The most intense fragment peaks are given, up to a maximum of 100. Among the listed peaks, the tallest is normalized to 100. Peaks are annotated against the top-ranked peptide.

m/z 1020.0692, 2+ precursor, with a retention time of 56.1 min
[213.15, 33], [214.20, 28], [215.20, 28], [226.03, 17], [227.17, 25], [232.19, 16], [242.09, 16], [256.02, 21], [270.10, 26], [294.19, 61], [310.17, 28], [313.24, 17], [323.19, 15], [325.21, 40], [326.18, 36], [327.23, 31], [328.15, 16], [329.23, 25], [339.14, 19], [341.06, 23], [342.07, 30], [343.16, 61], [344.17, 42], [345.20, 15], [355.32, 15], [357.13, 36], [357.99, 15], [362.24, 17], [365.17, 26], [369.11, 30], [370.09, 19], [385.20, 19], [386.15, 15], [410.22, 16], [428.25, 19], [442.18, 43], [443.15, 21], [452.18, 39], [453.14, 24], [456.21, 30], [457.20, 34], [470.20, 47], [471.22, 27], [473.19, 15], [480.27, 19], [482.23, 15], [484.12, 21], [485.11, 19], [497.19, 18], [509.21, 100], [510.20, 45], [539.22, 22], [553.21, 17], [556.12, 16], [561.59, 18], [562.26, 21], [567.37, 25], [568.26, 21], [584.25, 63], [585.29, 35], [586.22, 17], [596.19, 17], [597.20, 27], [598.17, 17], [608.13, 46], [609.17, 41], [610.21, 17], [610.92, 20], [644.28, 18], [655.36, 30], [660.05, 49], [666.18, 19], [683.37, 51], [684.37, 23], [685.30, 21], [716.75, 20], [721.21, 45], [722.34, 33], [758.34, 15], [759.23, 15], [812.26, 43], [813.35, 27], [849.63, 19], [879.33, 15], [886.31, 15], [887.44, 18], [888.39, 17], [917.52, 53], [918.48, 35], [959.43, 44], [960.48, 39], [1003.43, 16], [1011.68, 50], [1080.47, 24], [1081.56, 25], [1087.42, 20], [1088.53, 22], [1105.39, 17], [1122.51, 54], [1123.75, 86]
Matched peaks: y2 = 294.19 | y3 = 365.17 | y4 = 452.18 | y5 = 509.21 | y6 = 608.13 | y7 = 721.21 | y9 = 917.52 | y10 = 1080.47 | b2 = 256.02 | b3 = 357.13 | b4 = 470.20 | b5 = 584.25 | b6 = 683.37 | b7 = 812.26 | b8 = 959.43 | b9 = 1122.51 | b3-H2O = 339.14 | a3 = 329.23 | a4 = 442.18 | a6 = 655.36 | y5 isotope = 510.20 | b6 isotope = 684.37 | b7 isotope = 813.35 | y9 isotope = 918.48
Peptide call: K[+70.0419]GTLNVEFYPVLVGSAFK - fairly high
Modified residues: butyrylation on K1; Theoretical neutral mass: 2038.1139 Da; Precursor mass error: +4.9 ppm; Share of listed intensity explained: 35%; Bonds covered: 14 of 17; Neutral mass: 2038.124 Da

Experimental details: The sample analysed here came from Bacillus subtilis subsp. subtilis NCIB 3610 = ATCC 6051 = DSM 10. Experimental condition: strain: NCIB 3610; material: pellicle biofilm cells; time: 28 h. Proteolytic enzyme: trypsin. MS/MS fragmentation: HCD. Fragments were measured at unit resolution, so match them within 0.5 m/z.